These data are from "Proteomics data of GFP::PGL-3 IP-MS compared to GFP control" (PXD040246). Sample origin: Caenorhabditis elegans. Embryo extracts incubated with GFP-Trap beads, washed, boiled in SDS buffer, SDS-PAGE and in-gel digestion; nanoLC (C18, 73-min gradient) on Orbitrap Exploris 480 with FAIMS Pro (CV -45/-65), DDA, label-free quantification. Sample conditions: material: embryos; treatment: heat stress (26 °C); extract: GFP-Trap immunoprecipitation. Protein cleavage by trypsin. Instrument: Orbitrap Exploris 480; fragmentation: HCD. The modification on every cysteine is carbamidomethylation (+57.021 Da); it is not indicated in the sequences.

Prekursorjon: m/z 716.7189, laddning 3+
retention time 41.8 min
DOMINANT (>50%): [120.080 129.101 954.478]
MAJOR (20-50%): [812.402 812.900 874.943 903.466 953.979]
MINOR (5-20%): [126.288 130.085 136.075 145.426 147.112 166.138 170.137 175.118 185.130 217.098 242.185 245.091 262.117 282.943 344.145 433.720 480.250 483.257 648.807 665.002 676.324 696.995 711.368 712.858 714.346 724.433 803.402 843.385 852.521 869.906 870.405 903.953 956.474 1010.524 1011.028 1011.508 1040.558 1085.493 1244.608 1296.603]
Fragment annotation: 147.112 y1, 480.250 y4, 714.346 y6, 843.385 y7, 956.474 y8, 1296.603 y11, 648.807 y11²⁺, 712.858 y12²⁺, 874.943 y16²⁺, 903.466 y17²⁺, 953.979 y18²⁺, 1010.524 y19²⁺, 242.185 b2, 724.433 b8, 852.521 b9, 129.101 y1-H2O, 130.085 y1-NH3, 120.080 immonium F, 136.075 immonium Y, 954.478 y18²⁺ 13C, 1011.028 y19²⁺ 13C
Call: KLTGPAGVKPNEIEAYFGEK
Assignment confidence: 0.99
Other possibilities: none close
Calculated monoisotopic mass: 2147.1263 Da; Precursor error: +4.0 ppm; Protein's organism: Caenorhabditis elegans; Observed mass: 2147.135 Da